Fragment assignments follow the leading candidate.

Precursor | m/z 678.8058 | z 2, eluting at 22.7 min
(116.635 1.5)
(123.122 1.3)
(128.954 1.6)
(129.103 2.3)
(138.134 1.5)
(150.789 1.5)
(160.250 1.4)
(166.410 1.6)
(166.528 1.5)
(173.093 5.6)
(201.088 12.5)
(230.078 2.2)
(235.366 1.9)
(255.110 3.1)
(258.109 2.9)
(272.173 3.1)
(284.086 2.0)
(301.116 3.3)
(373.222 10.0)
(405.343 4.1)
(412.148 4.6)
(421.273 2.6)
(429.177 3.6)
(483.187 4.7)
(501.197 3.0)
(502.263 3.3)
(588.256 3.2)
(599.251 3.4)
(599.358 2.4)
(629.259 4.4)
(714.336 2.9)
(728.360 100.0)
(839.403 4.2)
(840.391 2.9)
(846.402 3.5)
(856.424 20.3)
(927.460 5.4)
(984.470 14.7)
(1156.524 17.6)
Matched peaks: 173.093 is a2; 201.088 is b2; 230.078 is int GDG; 258.109 is b3; 272.173 is y2; 301.116 is int GDGA; 373.222 is y3; 412.148 is b5-H2O; 483.187 is b6-H2O; 501.197 is b6; 502.263 is y4; 629.259 is b7; 728.360 is y6; 839.403 is y7-NH3; 856.424 is y7; 927.460 is y8; 984.470 is y9; 1156.524 is y11
Ranked matches:
1. AEGDGAQPEETPR	near certain, 99%
Mods: none
Calculated monoisotopic mass: 1355.5953 Da
Precursor mass error: +1.3 ppm
Bonds covered: 9 of 12
Protein match: Neutral alpha-glucosidase AB (GANAB, Q14697)
Protein's organism: Homo sapiens
Measured neutral mass: 1355.597 Da
Order not shown by the fragments: A1-E2, P8-E9, P12-R13

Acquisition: Source organism: Homo sapiens. Fragmented using HCD.